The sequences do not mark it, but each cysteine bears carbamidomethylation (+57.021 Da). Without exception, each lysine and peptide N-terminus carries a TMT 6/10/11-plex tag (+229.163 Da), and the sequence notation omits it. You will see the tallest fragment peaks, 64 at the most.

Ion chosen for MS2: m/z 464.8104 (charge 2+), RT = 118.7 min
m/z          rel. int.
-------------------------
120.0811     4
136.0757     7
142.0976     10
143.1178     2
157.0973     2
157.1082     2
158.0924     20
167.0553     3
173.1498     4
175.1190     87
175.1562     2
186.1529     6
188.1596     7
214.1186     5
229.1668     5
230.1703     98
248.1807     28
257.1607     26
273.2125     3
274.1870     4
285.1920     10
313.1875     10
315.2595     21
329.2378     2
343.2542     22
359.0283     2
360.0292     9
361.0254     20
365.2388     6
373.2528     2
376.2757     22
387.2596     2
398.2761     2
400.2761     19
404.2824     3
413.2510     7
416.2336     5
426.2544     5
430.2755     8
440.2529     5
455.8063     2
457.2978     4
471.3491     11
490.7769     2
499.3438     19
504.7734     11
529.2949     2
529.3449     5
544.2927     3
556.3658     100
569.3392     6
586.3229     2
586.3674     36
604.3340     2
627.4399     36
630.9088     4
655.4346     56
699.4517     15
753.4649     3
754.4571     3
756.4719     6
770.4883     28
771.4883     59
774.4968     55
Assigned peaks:
- 175.1190: y1 +R
- 274.1870: y2 +V
- 373.2528: y3 +V
- 430.2755: y4 +G
- 529.3449: y5 +V
- 586.3674: y6 +G
- 343.2542: b1 +I
- 400.2761: b2 +G
- 499.3438: b3 +V
- 556.3658: b4 +G
- 655.4346: b5 +V
- 157.1082: y1-H2O
- 158.0924: y1-NH3
- 257.1607: y2-NH3
- 413.2510: y4-NH3
- 569.3392: y6-NH3
- 315.2595: a1
- 471.3491: a3
- 627.4399: a5
- 455.8063: precursor-H2O++
- 157.0973: int GV
- 214.1186: int GVG
- 313.1875: int GVGV
- 230.1703: cleaved tag
Call: IGVGVVR
Confidence: almost certain, 99%
Mods: only the fixed ones
Monoisotopic mass: 927.6068 Da
Precursor error: -0.6 ppm
Share of listed intensity explained: 62%
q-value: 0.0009
Protein: tRNA N6-adenosine threonylcarbamoyltransferase (OSGEP, Q9NPF4)
Residues: 14-20
Measured neutral mass: 927.606 Da
Order not fixed by the main ion series: none

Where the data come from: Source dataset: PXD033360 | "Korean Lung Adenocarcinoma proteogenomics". Taxon: Homo sapiens. The sample: material: lung tissue; clinical group: never-smoker lung adenocarcinoma without EGFR or ALK alteration; extract: tryptic peptides, high-pH reversed-phase fraction, global proteome; fraction: 14. Proteolysis: trypsin. How were the spectra acquired? On Q Exactive, using HCD.